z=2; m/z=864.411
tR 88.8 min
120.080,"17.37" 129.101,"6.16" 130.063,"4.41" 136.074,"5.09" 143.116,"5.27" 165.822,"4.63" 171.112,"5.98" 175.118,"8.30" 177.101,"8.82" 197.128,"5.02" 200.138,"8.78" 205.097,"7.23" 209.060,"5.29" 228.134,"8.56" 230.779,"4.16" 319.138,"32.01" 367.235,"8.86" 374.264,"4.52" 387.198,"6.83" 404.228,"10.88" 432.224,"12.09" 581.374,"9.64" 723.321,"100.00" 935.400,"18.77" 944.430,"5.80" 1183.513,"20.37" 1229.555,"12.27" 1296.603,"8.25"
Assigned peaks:
m/z 175.12: y1+
m/z 723.32: y6+
m/z 935.40: y8+
m/z 1183.51: y10+
m/z 1296.60: y11+
m/z 205.10: b2+
m/z 319.14: b3+
m/z 432.22: b4+
m/z 177.10: a2+
m/z 404.23: a4+
m/z 200.14: internal NL-CO
m/z 228.13: internal NL
m/z 120.08: imm(F)
m/z 136.07: imm(Y)
Likeliest peptide: GFNLITFPDPAYC(+57.02)GR - 99%
Mods: carbamidomethylation on C13; Formula: C79H114N20O22S; Monoisotopic mass: 1726.8137 Da; Share of listed intensity explained: 75%; Cleavages seen: 7 of 14; Measured neutral mass: 1726.807 Da; Order not shown by the fragments: G1-F2, T6-F7, P8-D9, P10-G14

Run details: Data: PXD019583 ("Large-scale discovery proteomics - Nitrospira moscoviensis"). Taxonomy: Nitrospira moscoviensis. Experimental condition: run type: fraction series; strain: M-1; genome: NZ_CP011801.1; material: cells; medium: NOB mineral salts medium with nitrite; setting: membrane bioreactor, steady state; extract: soluble protein fraction, high pH reversed-phase fractionated; fraction: high pH fraction 7. Digestion enzyme: trypsin. Mass spectrometer: Q Exactive.